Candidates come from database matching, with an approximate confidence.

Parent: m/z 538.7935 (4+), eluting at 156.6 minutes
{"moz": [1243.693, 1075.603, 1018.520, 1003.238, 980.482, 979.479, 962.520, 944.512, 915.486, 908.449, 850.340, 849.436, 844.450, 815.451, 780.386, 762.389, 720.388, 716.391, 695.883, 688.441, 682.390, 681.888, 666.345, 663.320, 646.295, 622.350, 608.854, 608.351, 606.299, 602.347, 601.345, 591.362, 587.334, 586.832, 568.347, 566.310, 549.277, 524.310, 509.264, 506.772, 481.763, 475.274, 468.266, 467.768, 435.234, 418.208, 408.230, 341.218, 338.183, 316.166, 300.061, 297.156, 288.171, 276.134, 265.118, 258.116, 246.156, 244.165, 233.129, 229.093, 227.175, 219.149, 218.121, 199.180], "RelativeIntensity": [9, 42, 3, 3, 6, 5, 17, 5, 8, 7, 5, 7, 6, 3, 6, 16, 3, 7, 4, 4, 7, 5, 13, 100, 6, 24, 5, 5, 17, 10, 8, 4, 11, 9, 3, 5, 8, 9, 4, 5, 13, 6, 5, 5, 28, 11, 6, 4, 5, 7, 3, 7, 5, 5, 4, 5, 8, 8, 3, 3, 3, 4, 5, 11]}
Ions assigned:
| m/z | ion |
|---|---|
| 663.320 | y6 |
| 1075.603 | b9 |
| 435.234 | y3 |
| 622.350 | b11++ |
| 606.299 | y5 |
| 962.520 | b8 |
| 762.389 | y7 |
| 481.763 | b8++ |
| 418.208 | y3-NH3 |
| 199.180 | a2 |
| 587.334 | b10++ M+1 |
| 1243.693 | b11 |
| 586.832 | b10++ |
| 549.277 | y4 |
| 316.166 | int. PAF |
| 646.295 | y6-NH3 |
| 408.230 | b7++ |
| 218.121 | y3++ |
| 338.183 | y2 |
| 944.512 | b8-H2O |
| 695.883 | b12++ |
| 341.218 | b3 |
| 591.362 | b5 |
| 229.093 | int. GGN |
| 815.451 | b7 |
| 227.175 | b2 |
Candidates, best first:
1) IINIHHSFLPAFVGGNPYR - firm, 99%
Precursor error: +3.3 ppm; From protein: Formyltetrahydrofolate deformylase (purU, Q8KBG2); Residues: 193-211

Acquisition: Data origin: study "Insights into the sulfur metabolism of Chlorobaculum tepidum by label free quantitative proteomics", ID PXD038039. Sample origin: Chlorobaculum tepidum TLS. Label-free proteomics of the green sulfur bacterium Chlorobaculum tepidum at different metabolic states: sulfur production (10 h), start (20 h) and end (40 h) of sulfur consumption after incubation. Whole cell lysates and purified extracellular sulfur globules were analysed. Digestion of the proteins employed trypsin. The peptide ions were fragmented by HCD.